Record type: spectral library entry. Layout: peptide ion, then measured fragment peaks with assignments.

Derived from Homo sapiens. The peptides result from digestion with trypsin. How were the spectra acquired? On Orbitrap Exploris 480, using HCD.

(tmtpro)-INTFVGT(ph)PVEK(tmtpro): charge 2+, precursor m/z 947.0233
776.484 <1.000> "y4"
780.457 <0.533> "b4"
451.320 <0.511> "y1"
1019.584 <0.499> "b7-H3PO4"
879.525 <0.458> "b5"
418.298 <0.420> "b1"
898.035 <0.416> "prec-H3PO4++"
916.542 <0.414> "y6-H3PO4"
305.214 <0.359> "tag ion"
580.362 <0.331> "y2"
907.040 <0.318>
633.389 <0.299> "b3"
532.342 <0.275> "b2"
230.170 <0.228>
390.303 <0.212> "a1"
859.525 <0.201> "y5-H3PO4"
752.463 <0.185> "a4"
936.548 <0.160> "b6"
1634.932 <0.155>
110.071 <0.147>
388.288 <0.139>
1037.599 <0.117>
1015.615 <0.111> "y7-H3PO4"
934.551 <0.102>
762.447 <0.098> "b4-H2O"
1637.941 <0.095>
548.375 <0.091>
233.180 <0.089>
120.081 <0.087> "Imm-F"
175.119 <0.081>
1377.773 <0.079> "y10-H3PO4"
851.535 <0.074> "a5"
605.393 <0.072> "a3"
213.087 <0.072>
232.178 <0.067>
679.432 <0.067> "y3"
1162.678 <0.057> "y8-H3PO4"
136.076 <0.056>
758.477 <0.055> "y4-H2O"
562.351 <0.054> "y2-H2O"
Conf.: confident

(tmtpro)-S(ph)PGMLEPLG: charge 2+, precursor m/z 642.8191
183.149 <1.000>
110.071 <0.879>
286.176 <0.827> "y3"
374.236 <0.796>
451.321 <0.748>
757.327 <0.658> "b4"
659.350 <0.531> "y6"
545.247 <0.498>
211.144 <0.479>
626.288 <0.389> "b3"
901.480 <0.365> "b6-H3PO4"
120.081 <0.364>
143.118 <0.349>
519.349 <0.348>
305.215 <0.338> "tag ion"
323.225 <0.323>
772.435 <0.317> "b5-H3PO4"
136.076 <0.315>
418.299 <0.307>
388.288 <0.293>
873.485 <0.233>
189.124 <0.227> "y2"
230.171 <0.225>
548.373 <0.216>
528.312 <0.196> "y5"
800.508 <0.164>
631.358 <0.164>
729.334 <0.150> "a4"
400.255 <0.148>
175.119 <0.145>
475.320 <0.144>
564.405 <0.130>
233.181 <0.129>
404.283 <0.121>
531.380 <0.117>
392.248 <0.117>
209.093 <0.112>
472.212 <0.112> "b1"
870.416 <0.112> "b5"
802.497 <0.111>
Conf.: confident